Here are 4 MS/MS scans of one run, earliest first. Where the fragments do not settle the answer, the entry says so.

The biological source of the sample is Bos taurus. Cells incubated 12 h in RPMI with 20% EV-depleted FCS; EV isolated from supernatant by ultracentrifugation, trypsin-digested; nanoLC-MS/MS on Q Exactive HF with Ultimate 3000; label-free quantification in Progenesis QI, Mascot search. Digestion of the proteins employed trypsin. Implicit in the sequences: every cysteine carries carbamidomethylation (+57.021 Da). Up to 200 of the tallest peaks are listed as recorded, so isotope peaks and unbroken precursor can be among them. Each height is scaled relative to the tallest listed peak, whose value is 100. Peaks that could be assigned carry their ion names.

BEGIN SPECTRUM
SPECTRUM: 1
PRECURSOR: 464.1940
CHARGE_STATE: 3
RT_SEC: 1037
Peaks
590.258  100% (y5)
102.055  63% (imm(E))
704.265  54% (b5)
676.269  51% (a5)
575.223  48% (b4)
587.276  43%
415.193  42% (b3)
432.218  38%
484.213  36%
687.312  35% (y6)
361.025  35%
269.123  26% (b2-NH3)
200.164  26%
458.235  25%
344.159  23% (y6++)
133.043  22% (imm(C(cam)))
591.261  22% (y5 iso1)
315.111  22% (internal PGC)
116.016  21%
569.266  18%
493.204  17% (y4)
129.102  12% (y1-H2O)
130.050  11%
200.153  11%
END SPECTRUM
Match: REECEPPGCEK
Confidence: high

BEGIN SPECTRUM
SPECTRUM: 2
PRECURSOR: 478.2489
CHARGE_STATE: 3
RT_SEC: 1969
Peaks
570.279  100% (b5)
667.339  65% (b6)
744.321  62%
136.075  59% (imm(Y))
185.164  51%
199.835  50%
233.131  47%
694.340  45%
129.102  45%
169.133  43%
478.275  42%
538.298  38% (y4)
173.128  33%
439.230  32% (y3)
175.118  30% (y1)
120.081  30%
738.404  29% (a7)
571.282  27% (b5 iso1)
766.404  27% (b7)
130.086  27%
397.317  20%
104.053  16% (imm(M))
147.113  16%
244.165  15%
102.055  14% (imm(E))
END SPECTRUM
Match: MNRPAPVEVTYR
Confidence: high

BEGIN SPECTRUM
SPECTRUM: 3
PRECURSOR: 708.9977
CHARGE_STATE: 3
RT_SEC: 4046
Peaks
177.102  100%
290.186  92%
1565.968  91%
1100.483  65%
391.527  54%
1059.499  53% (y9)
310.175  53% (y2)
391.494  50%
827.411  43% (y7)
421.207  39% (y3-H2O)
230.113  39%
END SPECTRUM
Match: QMDSVTQLYTMTSSLEYK
Confidence: low

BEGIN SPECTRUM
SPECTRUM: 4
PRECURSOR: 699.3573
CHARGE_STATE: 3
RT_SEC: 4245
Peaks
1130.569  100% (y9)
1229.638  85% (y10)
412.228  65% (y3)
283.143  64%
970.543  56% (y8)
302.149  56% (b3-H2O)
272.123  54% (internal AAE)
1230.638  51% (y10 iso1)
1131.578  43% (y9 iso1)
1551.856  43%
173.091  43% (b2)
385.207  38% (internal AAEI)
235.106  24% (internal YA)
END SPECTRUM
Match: ATFYAAEIVCGLQFLHQK
Confidence: fairly high